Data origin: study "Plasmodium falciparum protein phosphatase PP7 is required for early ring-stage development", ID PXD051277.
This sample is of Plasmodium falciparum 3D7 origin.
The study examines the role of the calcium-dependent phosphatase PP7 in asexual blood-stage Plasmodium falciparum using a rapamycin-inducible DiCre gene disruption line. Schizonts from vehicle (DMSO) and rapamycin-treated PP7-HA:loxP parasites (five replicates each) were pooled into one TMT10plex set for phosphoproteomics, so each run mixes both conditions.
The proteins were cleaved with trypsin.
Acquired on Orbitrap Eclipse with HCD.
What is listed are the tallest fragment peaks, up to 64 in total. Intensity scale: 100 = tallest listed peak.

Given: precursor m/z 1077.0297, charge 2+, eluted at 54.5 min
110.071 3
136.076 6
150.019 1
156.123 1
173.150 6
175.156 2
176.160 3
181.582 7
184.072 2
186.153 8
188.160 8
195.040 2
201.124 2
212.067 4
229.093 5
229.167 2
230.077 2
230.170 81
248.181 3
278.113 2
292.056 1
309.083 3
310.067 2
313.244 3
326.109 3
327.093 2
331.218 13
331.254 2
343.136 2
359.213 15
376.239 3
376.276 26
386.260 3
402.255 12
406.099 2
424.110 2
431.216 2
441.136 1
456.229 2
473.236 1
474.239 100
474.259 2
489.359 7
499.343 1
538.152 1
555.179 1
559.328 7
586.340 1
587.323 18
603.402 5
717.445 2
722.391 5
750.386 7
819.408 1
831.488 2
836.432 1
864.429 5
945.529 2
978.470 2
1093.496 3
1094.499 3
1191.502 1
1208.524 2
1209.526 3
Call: [TMT6plex]-EDIYNNDDNNNNIK[TMT6plex]
Conf.: 0.99
Other contenders: none in contention
Molecular formula: C84[13C]8H143N23[15N]2O34
Calculated mass: 2152.0438 Da
Intensity explained: 76%
Cleavages seen: 13 of 13
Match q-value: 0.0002
Protein match: HP12 protein homolog, putative (PF3D7_1432800, Q8ILD4)
Position in protein: 580-593
Precursor neutral mass: 2152.045 Da
Order taken from the database: none
What each peak is:
110.071 3 ?
136.076 6 imm(Y)
150.019 1 ?
156.123 1 ?
173.150 6 ?
175.156 2 ?
176.160 3 ?
181.582 7 ?
184.072 2 ?
186.153 8 ?
188.160 8 ?
195.040 2 ?
201.124 2 ?
212.067 4 ?
229.093 5 NN internal
229.167 2 ?
230.077 2 ND internal
230.170 81 tag ion
248.181 3 ?
278.113 2 YN internal
292.056 1 ?
309.083 3 ?
310.067 2 ?
313.244 3 ?
326.109 3 ?
327.093 2 ?
331.218 13 a1
331.254 2 ?
343.136 2 NNN internal
359.213 15 b1
376.239 3 ?
376.276 26 y1
386.260 3 ?
402.255 12 ?
406.099 2 ?
424.110 2 ?
431.216 2 ?
441.136 1 ?
456.229 2 b2-H2O
473.236 1 ?
474.239 100 b2
474.259 2 ?
489.359 7 y2
499.343 1 ?
538.152 1 ?
555.179 1 ?
559.328 7 a3
586.340 1 ?
587.323 18 b3
603.402 5 y3
717.445 2 y4
722.391 5 a4
750.386 7 b4
819.408 1 ?
831.488 2 y5
836.432 1 a5
864.429 5 b5
945.529 2 y6
978.470 2 b6
1093.496 3 b7
1094.499 3 b7 isotope
1191.502 1 b8-NH3
1208.524 2 b8
1209.526 3 b8 isotope